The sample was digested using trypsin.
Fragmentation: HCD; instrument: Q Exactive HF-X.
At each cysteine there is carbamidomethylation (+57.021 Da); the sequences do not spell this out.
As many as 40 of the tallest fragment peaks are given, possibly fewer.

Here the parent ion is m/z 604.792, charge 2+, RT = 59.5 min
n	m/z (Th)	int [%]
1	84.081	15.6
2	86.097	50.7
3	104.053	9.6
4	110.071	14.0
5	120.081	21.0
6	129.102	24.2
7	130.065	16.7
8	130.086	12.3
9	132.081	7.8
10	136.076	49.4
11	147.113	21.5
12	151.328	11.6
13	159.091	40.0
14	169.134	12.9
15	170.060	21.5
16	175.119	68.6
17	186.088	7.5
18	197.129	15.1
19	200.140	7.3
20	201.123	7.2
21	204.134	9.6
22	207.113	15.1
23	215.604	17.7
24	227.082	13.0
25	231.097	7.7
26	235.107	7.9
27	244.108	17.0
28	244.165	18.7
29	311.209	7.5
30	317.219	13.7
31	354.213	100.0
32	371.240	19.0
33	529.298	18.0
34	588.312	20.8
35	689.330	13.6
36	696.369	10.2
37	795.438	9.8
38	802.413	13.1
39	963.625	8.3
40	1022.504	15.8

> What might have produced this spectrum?
WGYICPDVAK [almost certain, 99%]

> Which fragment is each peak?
[(84.081, "K-NH3 immonium"), (86.097, "L/I immonium"), (129.102, "y1-H2O"), (130.086, "y1-NH3"), (136.076, "Y immonium"), (147.113, "y1"), (159.091, "W immonium"), (200.140, "y2-H2O"), (201.123, "y2-NH3"), (244.108, "b2"), (317.219, "y3"), (529.298, "y5"), (689.330, "y6"), (802.413, "y7"), (1022.504, "y9")]

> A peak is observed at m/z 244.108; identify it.
Peak m/z 244.108 -> b2: the first 2 residues (WG), charge 1+.

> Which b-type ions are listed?
b2.